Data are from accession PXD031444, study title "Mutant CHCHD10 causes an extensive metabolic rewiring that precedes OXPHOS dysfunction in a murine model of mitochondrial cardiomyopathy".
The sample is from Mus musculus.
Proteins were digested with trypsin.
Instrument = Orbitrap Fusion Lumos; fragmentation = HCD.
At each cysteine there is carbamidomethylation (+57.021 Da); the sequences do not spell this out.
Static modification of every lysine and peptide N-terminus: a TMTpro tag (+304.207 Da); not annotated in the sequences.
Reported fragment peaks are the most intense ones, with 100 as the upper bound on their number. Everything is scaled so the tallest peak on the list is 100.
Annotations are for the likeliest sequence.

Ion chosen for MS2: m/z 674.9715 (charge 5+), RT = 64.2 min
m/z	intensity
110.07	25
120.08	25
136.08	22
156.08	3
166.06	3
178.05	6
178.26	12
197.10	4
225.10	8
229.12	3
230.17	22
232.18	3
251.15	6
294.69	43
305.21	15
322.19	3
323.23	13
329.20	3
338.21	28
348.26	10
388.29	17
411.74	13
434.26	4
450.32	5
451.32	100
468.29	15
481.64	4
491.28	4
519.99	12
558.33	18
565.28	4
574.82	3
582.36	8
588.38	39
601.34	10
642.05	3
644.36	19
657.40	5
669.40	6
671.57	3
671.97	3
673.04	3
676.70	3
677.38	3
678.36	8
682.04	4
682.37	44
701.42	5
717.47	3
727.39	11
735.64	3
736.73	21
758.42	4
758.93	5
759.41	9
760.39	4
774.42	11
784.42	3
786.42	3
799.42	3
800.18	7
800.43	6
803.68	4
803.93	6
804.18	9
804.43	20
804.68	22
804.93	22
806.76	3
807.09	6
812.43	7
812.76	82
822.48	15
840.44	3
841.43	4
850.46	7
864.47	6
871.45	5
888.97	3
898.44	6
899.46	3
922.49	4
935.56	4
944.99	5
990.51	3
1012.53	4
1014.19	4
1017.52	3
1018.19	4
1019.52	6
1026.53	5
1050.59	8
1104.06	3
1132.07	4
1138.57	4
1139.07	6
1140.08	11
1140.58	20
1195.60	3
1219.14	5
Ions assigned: imm. H = 110.07 | imm. F = 120.08 | imm. Y = 136.08 | int SH-CO = 197.10 | int SH = 225.10 | int LD = 229.12 | y2 2+ = 294.69 | cleaved tag = 305.21 | y3-H2O 2+ = 329.20 | y3 2+ = 338.21 | y4 2+ = 411.74 | y1 = 451.32 | y5 2+ = 468.29 | b5 3+ = 481.64 | b2 = 491.28 | b6 3+ = 519.99 | b7 3+ = 558.33 | y2 = 588.38 | b8 3+ = 601.34 | b9 3+ = 644.36 | y3-H2O = 657.40 | precursor-NH3 5+ = 671.57 | b10 3+ = 682.37 | b11 3+ = 736.73 | b12 3+ = 774.42 | b13 3+ = 812.76 | y4 = 822.48 | y11-NH3 2+ = 841.43 | b14 3+ = 850.46 | y12-H2O 2+ = 898.44 | y5 = 935.56 | y6 = 1050.59
Peptide candidates:
- GESKKDDEENYLDLFSHK [0.99]
Modifications: only the fixed ones
Elemental formula: C125[13C]28H240N28[15N]8O47
Monoisotopic mass: 3369.8199 Da
Share of listed intensity explained: 59%
Backbone bonds with an ion: 14 of 17
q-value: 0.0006
From protein: KH domain-containing, RNA-binding, signal transduction-associated protein 1 (Khdrbs1, Q60749)
Species: Mus musculus
Measured neutral mass: 3369.821 Da
Residues whose order the peaks leave open: G1-E2, S3-K5